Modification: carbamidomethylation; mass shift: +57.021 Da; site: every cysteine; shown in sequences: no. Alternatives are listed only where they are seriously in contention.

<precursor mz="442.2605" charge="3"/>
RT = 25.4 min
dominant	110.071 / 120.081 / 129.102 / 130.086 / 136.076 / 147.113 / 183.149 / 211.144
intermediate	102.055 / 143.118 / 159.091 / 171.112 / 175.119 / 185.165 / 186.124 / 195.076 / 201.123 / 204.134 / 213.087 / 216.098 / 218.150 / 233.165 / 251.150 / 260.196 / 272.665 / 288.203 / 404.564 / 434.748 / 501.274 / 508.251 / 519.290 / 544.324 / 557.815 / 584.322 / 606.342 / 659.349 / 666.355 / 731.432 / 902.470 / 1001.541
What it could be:
1. LPIVDKDFHLK - near certain, 99%
Modifications: none; Chemical formula: C63H101N15O16; Theoretical neutral mass: 1323.7551 Da; Error: +3.5 ppm; Matched intensity: 68%; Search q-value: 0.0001; Source protein: Inosine-5'-monophosphate dehydrogenase (guaB, C7GAD8); Position in protein: 181-191; Taxon: Roseburia intestinalis
Peak identities: imm(H) (110.071) | imm(F) (120.081) | y1-H2O (129.102) | y1-NH3 (130.086) | y1 (147.113) | a2 (183.149) | b2 (211.144) | internal HL (251.150) | y2 (260.196) | y4^2+ (272.665) | y10^3+ (404.564) | y8^2+ (501.274) | y4 (544.324) | y9^2+ (557.815) | y10^2+ (606.342) | y5 (659.349) | y7 (902.470) | y8 (1001.541)

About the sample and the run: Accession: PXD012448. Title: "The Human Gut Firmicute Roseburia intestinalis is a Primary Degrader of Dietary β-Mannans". Sample organism: Roseburia intestinalis L1-82. The study asks how the gut Firmicute Roseburia intestinalis degrades dietary β-mannans. Cultures grown on YCFA with glucose or acetylated galactoglucomannan (AcGGM) as sole carbon source were compared by label-free proteomics of gel-fractionated proteins. Sample details: strain: L1-82; genome: PRJNA30005; medium: YCFA with 0.5% glucose; time: mid-exponential phase. The protease used was trypsin. Instrument used: Q Exactive. Fragmentation used: HCD.